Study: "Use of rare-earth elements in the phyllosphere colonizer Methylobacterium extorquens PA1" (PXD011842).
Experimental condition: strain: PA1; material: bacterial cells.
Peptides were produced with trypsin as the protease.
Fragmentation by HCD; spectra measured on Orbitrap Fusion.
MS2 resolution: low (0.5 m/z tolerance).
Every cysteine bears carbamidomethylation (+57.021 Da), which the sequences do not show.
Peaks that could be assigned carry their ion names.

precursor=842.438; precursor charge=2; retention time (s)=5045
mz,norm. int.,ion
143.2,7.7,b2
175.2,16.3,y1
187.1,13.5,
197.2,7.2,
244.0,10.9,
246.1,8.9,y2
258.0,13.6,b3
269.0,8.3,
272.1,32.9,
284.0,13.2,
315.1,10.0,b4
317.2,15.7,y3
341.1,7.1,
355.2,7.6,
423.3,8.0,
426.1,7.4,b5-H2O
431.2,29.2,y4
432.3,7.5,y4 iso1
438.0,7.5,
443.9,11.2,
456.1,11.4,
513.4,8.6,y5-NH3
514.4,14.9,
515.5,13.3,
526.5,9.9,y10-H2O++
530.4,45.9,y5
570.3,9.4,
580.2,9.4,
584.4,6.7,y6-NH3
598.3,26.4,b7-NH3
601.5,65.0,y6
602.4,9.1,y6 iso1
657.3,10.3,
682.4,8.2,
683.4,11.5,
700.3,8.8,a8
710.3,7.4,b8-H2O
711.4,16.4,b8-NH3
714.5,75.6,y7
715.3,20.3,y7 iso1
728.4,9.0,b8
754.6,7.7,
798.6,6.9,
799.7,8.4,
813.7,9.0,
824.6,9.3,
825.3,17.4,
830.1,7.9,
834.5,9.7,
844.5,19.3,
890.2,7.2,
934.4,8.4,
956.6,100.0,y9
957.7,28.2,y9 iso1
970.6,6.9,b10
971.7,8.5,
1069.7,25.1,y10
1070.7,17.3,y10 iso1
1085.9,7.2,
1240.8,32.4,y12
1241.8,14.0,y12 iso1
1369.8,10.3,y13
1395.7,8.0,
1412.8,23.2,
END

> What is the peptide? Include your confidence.
AADGEGNLLELAVNAAR
Match confidence: 0.99
Not ruled out: none

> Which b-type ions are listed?
b2, b3, b4, b8 and b10.

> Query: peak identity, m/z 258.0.
m/z 258.0 is assigned as b3, that is, the first 3 residues (AAD), charge 1+.